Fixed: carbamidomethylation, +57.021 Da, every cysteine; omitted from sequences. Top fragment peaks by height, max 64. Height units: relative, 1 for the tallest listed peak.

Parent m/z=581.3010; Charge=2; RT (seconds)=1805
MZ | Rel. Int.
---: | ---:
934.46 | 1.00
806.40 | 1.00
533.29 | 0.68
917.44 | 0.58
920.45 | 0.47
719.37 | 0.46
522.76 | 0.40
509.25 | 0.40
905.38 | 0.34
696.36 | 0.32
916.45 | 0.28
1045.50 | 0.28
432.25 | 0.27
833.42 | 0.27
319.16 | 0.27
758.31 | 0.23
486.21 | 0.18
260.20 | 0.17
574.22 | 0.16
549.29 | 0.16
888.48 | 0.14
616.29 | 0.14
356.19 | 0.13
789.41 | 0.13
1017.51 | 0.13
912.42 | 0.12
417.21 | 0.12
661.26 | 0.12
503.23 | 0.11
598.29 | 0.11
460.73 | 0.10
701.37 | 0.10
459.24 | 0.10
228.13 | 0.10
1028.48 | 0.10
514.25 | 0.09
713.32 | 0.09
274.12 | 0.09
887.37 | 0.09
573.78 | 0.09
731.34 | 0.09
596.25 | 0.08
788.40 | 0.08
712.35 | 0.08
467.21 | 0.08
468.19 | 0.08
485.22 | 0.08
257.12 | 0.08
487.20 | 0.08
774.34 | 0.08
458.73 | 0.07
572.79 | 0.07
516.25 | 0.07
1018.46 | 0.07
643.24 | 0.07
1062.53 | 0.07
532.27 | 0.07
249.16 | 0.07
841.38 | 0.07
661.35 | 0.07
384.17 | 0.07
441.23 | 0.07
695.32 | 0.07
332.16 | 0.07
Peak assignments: 319.16 (y3 +DGK), 432.25 (y4 +I), 533.29 (y5 +T), 719.37 (y6 +W), 806.40 (y7 +S), 934.46 (y8 +Q), 1062.53 (y9 +Q), 228.13 (b2 +VQ), 356.19 (b3 +Q), 701.37 (y6-H2O), 788.40 (y7-H2O), 916.45 (y8-H2O), 917.44 (y8-NH3), 458.73 (y8-H2O^2), 1045.50 (y9-NH3), 522.76 (y9-H2O^2), 712.35 (b6-H2O), 713.32 (b6-NH3), 572.79 (precursor-NH3^2), 257.12 (internal-QQ), 274.12 (internal-SW), 516.25 (internal-WTID)
Hits:
* VQQSWTIDGK (prob. 99%)
PTMs: none; Molecular formula: C51H80N14O17; Explained intensity: 53%; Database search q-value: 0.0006; Observed mass: 1160.587 Da; Stretches of unproven order: D8-K10

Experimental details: The specimen is from Adineta vaga. Sample details: material: whole animal soluble protein extract. The digest was prepared with trypsin. Instrument = timsTOF Pro.